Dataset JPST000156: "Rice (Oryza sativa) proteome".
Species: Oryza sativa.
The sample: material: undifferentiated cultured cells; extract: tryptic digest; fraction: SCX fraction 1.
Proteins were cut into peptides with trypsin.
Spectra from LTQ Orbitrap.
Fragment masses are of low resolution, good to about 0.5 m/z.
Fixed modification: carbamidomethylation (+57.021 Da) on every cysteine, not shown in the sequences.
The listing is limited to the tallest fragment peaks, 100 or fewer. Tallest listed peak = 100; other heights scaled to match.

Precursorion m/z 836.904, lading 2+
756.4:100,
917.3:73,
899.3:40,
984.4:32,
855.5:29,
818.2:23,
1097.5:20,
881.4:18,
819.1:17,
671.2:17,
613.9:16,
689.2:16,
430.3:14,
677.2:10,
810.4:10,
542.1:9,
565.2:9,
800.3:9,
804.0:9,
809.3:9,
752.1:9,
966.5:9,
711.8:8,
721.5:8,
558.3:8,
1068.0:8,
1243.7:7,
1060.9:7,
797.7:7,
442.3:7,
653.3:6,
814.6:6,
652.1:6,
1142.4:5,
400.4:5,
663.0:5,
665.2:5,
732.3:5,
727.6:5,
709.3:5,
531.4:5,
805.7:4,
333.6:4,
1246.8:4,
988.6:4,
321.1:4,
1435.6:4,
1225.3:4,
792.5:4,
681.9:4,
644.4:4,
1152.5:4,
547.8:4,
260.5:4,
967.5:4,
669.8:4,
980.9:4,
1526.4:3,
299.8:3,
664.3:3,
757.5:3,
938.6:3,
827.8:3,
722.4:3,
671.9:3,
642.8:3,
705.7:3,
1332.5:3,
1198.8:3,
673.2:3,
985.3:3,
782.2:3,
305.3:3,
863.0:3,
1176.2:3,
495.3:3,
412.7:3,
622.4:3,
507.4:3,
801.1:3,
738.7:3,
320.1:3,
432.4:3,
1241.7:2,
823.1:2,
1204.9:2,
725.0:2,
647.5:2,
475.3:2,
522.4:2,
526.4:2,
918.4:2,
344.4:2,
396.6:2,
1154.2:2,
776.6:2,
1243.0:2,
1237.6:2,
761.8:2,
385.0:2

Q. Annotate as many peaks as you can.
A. 430.3 = y4, 756.4 = y7, 855.5 = y8, 984.4 = y9, 1097.5 = y10, 689.2 = b8, 818.2 = b9, 917.3 = b10, 1142.4 = b12, 966.5 = y9-H2O, 671.2 = b8-H2O, 800.3 = b9-H2O, 899.3 = b10-H2O, 757.5 = y7 13C, 918.4 = b10 13C, 985.3 = y9 13C

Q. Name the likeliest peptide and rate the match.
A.
1) GGDSGTTLEVPQTPGEK (confident)

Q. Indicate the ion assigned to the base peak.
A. m/z 756.4 is identified as y7, representing the last 7 residues (PQTPGEK), charge 1+.

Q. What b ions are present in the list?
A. b8, b9, b10 and b12.

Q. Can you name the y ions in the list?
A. y4, y7, y8, y9 and y10.